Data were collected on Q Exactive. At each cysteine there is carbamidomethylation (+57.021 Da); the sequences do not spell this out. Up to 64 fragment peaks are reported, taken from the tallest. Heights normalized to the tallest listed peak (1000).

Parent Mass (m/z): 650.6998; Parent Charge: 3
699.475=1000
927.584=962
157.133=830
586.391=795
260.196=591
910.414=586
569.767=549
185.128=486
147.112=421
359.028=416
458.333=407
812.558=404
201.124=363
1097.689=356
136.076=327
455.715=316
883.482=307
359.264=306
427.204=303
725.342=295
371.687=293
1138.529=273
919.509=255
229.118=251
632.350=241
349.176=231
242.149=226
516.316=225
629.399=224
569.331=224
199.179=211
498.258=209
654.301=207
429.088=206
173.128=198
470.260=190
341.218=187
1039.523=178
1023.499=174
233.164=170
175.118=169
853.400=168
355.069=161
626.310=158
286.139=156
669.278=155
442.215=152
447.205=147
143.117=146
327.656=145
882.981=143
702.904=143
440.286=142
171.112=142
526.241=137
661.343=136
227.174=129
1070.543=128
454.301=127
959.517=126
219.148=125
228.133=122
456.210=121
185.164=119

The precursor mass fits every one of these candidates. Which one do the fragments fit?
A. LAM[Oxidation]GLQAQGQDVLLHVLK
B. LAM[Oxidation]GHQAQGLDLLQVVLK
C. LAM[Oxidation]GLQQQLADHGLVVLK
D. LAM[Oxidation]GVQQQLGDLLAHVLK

LAM[Oxidation]GHQAQGLDLLQVVLK, labeled B. For the b and y ions, the match counts are 5 for A, 23 for B, 7 for C and 5 for D.

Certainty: firm, 99%
Ions assigned:
mz,ion
143.117,GL-CO internal
147.112,y1
157.133,a2
171.112,GL internal
185.128,b2
199.179,LL-CO internal
201.124,LD-CO internal
227.174,LL internal
228.133,QV internal
229.118,LD internal
242.149,LQ internal
260.196,y2
286.139,GLD internal
327.656,b6 2+
341.218,LQV internal
359.264,y3
427.204,b8 2+
440.286,LQVV internal
454.301,LLQV internal
455.715,b9 2+
456.210,b9 2+ iso1
458.333,y4
470.260,DLLQ internal
526.241,b5
569.767,b11 2+
586.391,y5
626.310,b12 2+
654.301,b6
661.343,b7-CH4SO
699.475,y6
725.342,b7
812.558,y7
853.400,b8
883.482,y16 2+
910.414,b9
927.584,y8
959.517,b10-CH4SO
1023.499,b10
1097.689,y10
1138.529,b11